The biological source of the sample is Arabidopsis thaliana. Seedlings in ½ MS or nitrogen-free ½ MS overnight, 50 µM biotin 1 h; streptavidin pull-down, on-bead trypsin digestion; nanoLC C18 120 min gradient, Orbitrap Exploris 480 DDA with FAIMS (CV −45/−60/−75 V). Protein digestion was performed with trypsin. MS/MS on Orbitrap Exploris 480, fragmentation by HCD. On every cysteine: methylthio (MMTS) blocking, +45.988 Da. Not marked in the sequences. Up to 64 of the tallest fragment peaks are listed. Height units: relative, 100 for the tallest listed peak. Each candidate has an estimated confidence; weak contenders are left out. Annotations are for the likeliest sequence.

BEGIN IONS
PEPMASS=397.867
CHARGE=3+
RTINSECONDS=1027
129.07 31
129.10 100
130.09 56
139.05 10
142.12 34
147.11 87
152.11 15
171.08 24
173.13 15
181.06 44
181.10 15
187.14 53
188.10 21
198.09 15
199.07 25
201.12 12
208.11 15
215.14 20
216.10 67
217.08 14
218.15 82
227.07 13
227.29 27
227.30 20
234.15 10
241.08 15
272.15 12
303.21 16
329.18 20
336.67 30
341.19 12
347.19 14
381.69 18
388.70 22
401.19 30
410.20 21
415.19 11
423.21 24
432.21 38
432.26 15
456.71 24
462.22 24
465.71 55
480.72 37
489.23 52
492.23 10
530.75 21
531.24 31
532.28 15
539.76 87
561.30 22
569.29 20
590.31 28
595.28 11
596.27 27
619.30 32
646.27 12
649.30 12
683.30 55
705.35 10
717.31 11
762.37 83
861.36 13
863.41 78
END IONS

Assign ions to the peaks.
129.10 [y1-H2O] | 130.09 [y1-NH3] | 147.11 [y1] | 187.14 [a2] | 188.10 [int. TN-CO] | 198.09 [int. TN-H2O] | 201.12 [y2-NH3] | 215.14 [b2] | 216.10 [int. TN] | 218.15 [y2] | 329.18 [b3] | 347.19 [y3] | 381.69 [y7++] | 423.21 [b8++] | 432.21 [y8++] | 462.22 [y4] | 480.72 [y9-NH3++] | 489.23 [y9++] | 530.75 [y10-H2O++] | 531.24 [y10-NH3++] | 539.76 [y10++] | 590.31 [y5] | 705.35 [y6] | 762.37 [y7] | 863.41 [y8]

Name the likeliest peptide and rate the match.
LTNTGDKDEAK (99%)

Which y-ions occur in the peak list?
y1, y2, y3, y4, y5, y6, y7, y8, y9 and y10.